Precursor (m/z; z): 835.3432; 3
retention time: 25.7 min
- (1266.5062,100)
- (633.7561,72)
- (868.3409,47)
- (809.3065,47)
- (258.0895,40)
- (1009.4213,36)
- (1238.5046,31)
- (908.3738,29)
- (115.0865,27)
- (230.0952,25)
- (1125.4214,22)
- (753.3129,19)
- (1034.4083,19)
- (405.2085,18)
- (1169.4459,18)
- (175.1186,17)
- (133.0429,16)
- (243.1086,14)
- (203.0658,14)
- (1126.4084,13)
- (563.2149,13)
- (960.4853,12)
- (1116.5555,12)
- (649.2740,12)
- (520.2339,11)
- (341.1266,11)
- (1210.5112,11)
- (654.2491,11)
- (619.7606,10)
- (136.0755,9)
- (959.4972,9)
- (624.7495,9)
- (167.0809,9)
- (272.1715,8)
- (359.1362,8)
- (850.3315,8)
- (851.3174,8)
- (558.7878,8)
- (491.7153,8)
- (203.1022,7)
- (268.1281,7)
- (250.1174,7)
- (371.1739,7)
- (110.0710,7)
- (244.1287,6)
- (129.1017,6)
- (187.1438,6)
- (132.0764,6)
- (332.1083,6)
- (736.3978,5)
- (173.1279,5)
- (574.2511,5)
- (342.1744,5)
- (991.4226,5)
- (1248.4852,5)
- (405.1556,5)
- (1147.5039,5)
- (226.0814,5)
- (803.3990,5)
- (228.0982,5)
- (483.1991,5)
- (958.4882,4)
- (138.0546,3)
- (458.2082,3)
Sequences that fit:
1) SDEANHVDPC[+57.0215]LPC[+57.0215]TVC[+57.0215]EDTER (secure)
Modifications: carbamidomethylation on C10, carbamidomethylation on C13 and carbamidomethylation on C16
Formula: C98H154N30O41S3
Backbone bonds with an ion: 16 of 20
From protein: Tumor necrosis factor receptor superfamily member 16 (NGFR, P08138)
Location: 155-175
Species: Homo sapiens
Order not fixed by the main ion series: S1-D2, A4-H6, T19-E20
Ion assignments:
y10	1266.5062
y10 2+	633.7561
b8	868.3409
y6	809.3065
PC[+57.0215] internal	258.0895
y8	1009.4213
b11	1238.5046
y7	908.3738
PC[+57.0215]-CO internal	230.0952
b10	1125.4214
b7	753.3129
y3	405.2085
y9	1169.4459
y1	175.1186
C(cam) immonium	133.0429
b2	203.0658
b10 2+	563.2149
y5	649.2740
y4	520.2339
PC[+57.0215]T-H2O internal	341.1266
a11	1210.5112
b6	654.2491
b11 2+	619.7606
y10-H2O 2+	624.7495
PC[+57.0215]T internal	359.1362
b8-H2O	850.3315
b8-NH3	851.3174
PC[+57.0215]L internal	371.1739
H immonium	110.0710
b3	332.1083
y10-H2O	1248.4852
y6 2+	405.1556
b9 2+	483.1991
PC[+57.0215]TV internal	458.2082

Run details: The sample material stems from Homo sapiens. Experimental condition: material: urine; clinical group: healthy; extract: protein fraction (ultrafiltration retentate, digested); fraction: fraction 3-5; method: LC-MS/MS, Q Exactive. Fragmentation by HCD.